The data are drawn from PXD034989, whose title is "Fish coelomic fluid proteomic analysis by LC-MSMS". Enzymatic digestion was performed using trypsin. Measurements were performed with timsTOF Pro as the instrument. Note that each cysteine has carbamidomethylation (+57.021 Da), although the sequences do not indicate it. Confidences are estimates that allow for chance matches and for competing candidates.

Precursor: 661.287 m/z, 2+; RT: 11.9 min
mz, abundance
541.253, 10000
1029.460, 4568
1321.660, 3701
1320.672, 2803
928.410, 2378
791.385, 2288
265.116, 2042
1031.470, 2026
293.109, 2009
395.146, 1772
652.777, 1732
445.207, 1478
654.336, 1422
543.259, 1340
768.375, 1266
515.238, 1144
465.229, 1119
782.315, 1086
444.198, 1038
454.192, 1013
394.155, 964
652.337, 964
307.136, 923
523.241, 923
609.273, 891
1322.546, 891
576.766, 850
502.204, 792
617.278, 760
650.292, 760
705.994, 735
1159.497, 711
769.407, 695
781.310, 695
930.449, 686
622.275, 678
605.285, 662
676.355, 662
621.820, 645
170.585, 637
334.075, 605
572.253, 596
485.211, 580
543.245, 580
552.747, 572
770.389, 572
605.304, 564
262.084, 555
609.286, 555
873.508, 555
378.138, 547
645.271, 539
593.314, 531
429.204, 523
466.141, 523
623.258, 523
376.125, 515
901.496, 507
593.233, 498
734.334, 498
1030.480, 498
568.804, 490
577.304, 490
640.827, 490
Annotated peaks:
307.14	y2+
444.20	y3+
541.25	y4+
654.34	y5+
768.38	y6+
928.41	y7+
1029.46	y8+
515.24	y8++
293.11	b2+
394.16	b3+
781.31	b6+
523.24	y4-H2O+
265.12	a2+
652.78	precursor-NH3++
376.13	int TCN
395.15	int PHC
485.21	int CNIP
Candidate sequences:
1. YETCNIPHCK, 0.99
Mods: only the fixed ones; Chemical formula: C55H84N16O18S2; Calculated monoisotopic mass: 1320.5591 Da; Share of listed intensity explained: 46%; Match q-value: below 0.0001; Precursor neutral mass: 1320.559 Da; Stretches of unproven order: Y1-E2, C9-K10